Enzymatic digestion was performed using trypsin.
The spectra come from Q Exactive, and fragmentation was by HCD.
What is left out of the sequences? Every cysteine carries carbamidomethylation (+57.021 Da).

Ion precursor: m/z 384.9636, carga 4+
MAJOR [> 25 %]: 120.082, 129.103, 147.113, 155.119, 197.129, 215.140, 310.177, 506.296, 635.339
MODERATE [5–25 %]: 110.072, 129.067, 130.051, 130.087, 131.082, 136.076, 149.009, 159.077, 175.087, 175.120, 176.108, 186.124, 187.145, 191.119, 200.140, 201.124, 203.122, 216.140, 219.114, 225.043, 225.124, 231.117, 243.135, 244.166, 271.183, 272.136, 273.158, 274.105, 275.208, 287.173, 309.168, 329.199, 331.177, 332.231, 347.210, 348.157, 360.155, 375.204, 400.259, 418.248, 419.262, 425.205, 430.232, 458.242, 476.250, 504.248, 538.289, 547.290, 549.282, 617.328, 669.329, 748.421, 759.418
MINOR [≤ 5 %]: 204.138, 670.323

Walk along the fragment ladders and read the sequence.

Precursor: m/z 384.9636; charge: 4+; neutral mass: 1535.825 Da.

Stepping through the y ions from the C-terminus, beginning from water plus a proton (19.018):
y1 147.113: +128.095 = K
y2 275.208: +128.095 = K
y3 332.231: +57.023 = G
y4 419.262: +87.031 = S
y5 506.296: +87.034 = S
y6 635.339: +129.043 = E
y7 748.421: +113.082 = L/I
Step from the final y ion to the whole peptide (MH+): 788.41 = a gap, not read here

b ions, from the N-terminus, starting at a proton (1.007):
b2 200.140: +199.133 = tentatively A + K, order unknown
b3 347.210: +147.070 = F
b4 418.248: +71.038 = A
b5 547.290: +129.042 = E

Between the cleavages of b 547.290 and y 748.421, by the precursor mass: 242.13 = tentatively E + L/I, or K + N, order unknown

Combined: [199.133]FAE[242.13]LESSGKK. These steps give only the mass of each gap. L is written for L/I.

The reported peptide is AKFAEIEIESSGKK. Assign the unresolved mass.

The gap of 199.133 is AK, calculated 199.132.
The gap of 242.13 is IE, calculated 242.127.
Calculated mass 1535.820 Da; observed 1535.825 Da.

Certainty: 99%
Peak annotations: 120.082 imm(F), 129.103 y1-H2O+, 130.087 y1-NH3+, 147.113 y1+, 200.140 b2+, 273.158 internal SGK, 275.208 y2+, 309.168 y6-H2O++, 329.199 b3-H2O+, 332.231 y3+, 347.210 b3+, 348.157 internal FAE, 418.248 b4+, 419.262 y4+, 430.232 y8-H2O++, 476.250 internal KFAE, 506.296 y5+, 547.290 b5+, 617.328 y6-H2O+, 635.339 y6+, 748.421 y7+